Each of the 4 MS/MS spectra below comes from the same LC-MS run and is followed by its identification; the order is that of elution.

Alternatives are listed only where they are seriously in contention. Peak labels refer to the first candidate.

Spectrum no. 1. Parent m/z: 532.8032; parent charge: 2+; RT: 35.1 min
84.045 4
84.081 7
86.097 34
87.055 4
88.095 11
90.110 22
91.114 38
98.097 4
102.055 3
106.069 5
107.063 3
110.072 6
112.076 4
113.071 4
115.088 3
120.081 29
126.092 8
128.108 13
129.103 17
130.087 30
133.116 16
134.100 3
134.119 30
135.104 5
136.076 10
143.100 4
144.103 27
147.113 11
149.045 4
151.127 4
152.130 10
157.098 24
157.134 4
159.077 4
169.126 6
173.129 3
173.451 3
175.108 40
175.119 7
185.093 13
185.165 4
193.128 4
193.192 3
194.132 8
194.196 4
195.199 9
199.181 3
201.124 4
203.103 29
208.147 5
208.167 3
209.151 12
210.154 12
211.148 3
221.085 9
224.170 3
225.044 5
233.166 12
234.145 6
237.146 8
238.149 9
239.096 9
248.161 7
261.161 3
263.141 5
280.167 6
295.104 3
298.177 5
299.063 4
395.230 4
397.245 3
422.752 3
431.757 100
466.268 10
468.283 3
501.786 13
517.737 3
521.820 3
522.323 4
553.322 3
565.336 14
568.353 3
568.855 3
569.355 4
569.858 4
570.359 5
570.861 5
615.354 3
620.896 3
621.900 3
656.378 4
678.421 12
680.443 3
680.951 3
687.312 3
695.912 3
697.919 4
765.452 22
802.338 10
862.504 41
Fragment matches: y1 +K (147.113), y2 +T (248.161), y3 +F (395.230), y4 +A (466.268), y5 +V (565.336), y6 +I (678.421), y7 +S (765.452), y8 +P (862.504), y8(2+) (431.757), b2 +TT (203.103), y1-H2O (129.103), y1-NH3 (130.087), y8-H2O(2+) (422.752), b2-H2O (185.093), a2 (175.108), SI-CO internal (173.129), SI internal (201.124), PSI-H2O internal (280.167), PSI internal (298.177), PSIV internal (397.245), PSIVA internal (468.283), PSIVAF internal (615.354), imm(K-NH3) (84.081), imm(L/I) (86.097), imm(F) (120.081)
Proposed peptide: TTPSIVAFTK, confident, 99%

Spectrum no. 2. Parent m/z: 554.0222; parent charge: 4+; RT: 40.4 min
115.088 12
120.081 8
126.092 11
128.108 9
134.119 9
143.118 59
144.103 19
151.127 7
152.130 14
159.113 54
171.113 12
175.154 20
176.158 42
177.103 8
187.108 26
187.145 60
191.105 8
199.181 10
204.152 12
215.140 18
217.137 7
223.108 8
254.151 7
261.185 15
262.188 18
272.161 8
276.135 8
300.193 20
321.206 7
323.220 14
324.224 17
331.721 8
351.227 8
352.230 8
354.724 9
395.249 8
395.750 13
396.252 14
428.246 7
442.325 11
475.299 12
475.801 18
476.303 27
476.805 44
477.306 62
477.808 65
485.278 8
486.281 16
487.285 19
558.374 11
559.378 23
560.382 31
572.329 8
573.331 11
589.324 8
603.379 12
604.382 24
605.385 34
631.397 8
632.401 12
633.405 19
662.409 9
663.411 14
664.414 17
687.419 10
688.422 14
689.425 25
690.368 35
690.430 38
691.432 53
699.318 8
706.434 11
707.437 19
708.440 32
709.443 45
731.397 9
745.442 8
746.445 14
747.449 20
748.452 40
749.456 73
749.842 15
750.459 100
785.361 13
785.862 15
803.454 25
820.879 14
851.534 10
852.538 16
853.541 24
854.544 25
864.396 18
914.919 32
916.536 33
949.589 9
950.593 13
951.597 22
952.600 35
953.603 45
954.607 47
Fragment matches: y11(2+) (699.318), y12(2+) +T (749.842), y13(2+) +A (785.361), y14(2+) +A (820.879), y15(2+) +S (864.396), y16(2+) +T (914.919), b2 +GI (171.113), b3 +T (272.161), b6 +ITS (573.331), b3-H2O (254.151), a2 (143.118), y13(2+)+i (785.862)
Proposed peptide: GITITSAATTC[Carbamidomethyl]HWTLEDHAK, fairly confident, 90%

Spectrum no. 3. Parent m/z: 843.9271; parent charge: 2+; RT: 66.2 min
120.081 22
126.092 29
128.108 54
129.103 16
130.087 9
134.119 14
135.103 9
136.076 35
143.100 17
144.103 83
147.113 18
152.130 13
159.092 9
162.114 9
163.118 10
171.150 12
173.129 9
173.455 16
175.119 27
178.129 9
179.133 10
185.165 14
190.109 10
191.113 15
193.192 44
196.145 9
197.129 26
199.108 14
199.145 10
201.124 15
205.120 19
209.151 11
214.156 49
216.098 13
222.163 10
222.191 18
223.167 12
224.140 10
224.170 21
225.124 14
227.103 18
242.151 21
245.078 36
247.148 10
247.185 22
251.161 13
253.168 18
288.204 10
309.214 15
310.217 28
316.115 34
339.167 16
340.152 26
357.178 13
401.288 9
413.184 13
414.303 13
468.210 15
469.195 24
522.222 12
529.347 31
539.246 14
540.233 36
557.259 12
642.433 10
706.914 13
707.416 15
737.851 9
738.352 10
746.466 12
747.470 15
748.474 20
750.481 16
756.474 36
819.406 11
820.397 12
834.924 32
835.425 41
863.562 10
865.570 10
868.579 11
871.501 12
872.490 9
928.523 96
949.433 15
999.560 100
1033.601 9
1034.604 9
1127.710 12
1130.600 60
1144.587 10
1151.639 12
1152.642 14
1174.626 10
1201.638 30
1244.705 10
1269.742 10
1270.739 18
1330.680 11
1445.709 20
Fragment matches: y1 +R (175.119), y2 +L (288.204), y3 +L (401.288), y5 +GA (529.347), y6 +I (642.433), y7 +N (756.474), y8 +D (871.501), y9 +G (928.523), y10 +A (999.560), y11 +M (1130.600), y12 +A (1201.638), y13 +E (1330.680), y14 +D (1445.709), b2 +QL (242.151), b3 +D (357.178), b5 +EA (557.259), b2-H2O (224.140), b2-NH3 (225.124), b3-H2O (339.167), b3-NH3 (340.152), b4-H2O (468.210), b4-NH3 (469.195), b5-H2O (539.246), b5-NH3 (540.233), a2 (214.156), prec-H2O(2+) (834.924), DEA internal (316.115), prec-H2O(2+)+i (835.425)
Proposed peptide: QLDEAMAGDNIGALLR, confident, 99%

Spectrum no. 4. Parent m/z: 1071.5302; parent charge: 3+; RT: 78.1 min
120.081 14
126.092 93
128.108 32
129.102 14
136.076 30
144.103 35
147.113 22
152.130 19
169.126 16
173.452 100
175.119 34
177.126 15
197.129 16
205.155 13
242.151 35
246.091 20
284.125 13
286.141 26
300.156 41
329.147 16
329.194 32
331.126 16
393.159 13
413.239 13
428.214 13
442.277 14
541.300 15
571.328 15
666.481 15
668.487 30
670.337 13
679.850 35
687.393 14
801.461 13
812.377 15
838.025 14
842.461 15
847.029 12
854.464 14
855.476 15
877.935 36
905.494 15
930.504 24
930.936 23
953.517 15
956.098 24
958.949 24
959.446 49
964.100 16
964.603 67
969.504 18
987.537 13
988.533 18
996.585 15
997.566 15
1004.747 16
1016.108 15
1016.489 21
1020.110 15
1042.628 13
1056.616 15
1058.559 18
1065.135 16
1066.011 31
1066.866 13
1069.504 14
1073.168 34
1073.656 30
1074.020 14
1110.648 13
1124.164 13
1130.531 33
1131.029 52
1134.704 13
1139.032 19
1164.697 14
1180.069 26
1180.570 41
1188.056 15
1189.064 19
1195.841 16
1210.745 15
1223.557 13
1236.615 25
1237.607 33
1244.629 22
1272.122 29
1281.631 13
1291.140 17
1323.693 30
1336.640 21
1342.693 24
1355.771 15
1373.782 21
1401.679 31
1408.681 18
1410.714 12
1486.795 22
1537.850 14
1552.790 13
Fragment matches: y1 +R (175.119), y3 +PG (329.194), y4 +L (442.277), y13 (1323.693), y19(2+) (958.949), y21(2+) +TI (1066.011), y22(2+) +E (1130.531), y23(2+) +V (1180.069), y24(2+) +L (1236.615), y25(2+) +A (1272.122), y26(2+) +E (1336.640), b3 +EGI (300.156), b4 +I (413.239), b5 +Q (541.300), b6 +E (670.337), b8 +AL (854.464), b9 +V (953.517), y19(2+)+i (959.446), y22(2+)+i (1131.029), y23(2+)+i (1180.570)
Proposed peptide: EGIIQEALVETIGC[Carbamidomethyl]SGMTHSAAMAAEILPGR, fairly confident, 90%

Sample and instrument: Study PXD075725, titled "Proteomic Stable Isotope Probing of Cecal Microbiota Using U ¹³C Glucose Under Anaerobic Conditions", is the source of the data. Sample conditions: organism: mouse cecal microbiota; treatment: 100% U-13C glucose labelling; medium: deoxygenated M9 medium with 0.3 g/L sodium thioglycolate; setting: anaerobic incubation. Peptides were generated by digestion with trypsin. These are HCD spectra acquired on Orbitrap Fusion Lumos.